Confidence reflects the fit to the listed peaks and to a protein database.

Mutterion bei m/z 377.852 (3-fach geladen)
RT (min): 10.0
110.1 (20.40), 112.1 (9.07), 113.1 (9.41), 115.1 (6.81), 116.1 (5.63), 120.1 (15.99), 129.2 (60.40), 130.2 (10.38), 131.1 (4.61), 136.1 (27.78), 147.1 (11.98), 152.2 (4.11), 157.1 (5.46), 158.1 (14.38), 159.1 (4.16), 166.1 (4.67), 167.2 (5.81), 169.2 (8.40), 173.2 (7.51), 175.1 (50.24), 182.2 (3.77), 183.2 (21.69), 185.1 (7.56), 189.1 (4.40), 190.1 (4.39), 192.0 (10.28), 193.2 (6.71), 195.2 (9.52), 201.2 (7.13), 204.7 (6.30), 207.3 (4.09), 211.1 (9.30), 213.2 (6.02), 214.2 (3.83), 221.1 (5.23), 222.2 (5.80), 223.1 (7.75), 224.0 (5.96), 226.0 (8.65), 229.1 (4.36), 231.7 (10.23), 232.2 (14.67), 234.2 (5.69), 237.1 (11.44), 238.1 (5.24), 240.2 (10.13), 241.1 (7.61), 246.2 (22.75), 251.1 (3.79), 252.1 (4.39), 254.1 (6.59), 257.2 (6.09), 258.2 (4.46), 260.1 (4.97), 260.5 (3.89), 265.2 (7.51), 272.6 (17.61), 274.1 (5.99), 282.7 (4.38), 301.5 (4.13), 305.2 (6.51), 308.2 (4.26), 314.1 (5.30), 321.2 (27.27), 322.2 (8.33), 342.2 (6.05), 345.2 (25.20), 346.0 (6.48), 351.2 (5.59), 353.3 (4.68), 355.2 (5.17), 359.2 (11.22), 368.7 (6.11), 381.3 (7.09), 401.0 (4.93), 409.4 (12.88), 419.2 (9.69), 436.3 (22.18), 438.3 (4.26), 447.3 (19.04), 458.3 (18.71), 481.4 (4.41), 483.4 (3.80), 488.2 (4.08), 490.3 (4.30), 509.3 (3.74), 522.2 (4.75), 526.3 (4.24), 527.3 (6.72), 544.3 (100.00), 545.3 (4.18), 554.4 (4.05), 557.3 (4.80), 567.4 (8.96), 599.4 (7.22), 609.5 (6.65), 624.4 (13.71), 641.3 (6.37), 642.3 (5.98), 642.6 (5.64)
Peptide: QKNHGMNFR, 99%
Modified residues: none; Backbone bonds with an ion: 5 of 8; Residues the ladder does not order: Q1-K2, N3-H4, N7-F8
Interpreted peaks: 110.1 H immonium; 120.1 F immonium; 129.2 b2++; 158.1 y1-NH3; 175.1 y1; 240.2 b2-NH3; 257.2 b2; 436.3 y3; 567.4 y4; 624.4 y5

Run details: Organism of origin: Prymnesium parvum. Digestion enzyme: trypsin. Instrument: Orbitrap Fusion; fragmentation: HCD. The fragment scans are low resolution (about ±0.5 m/z).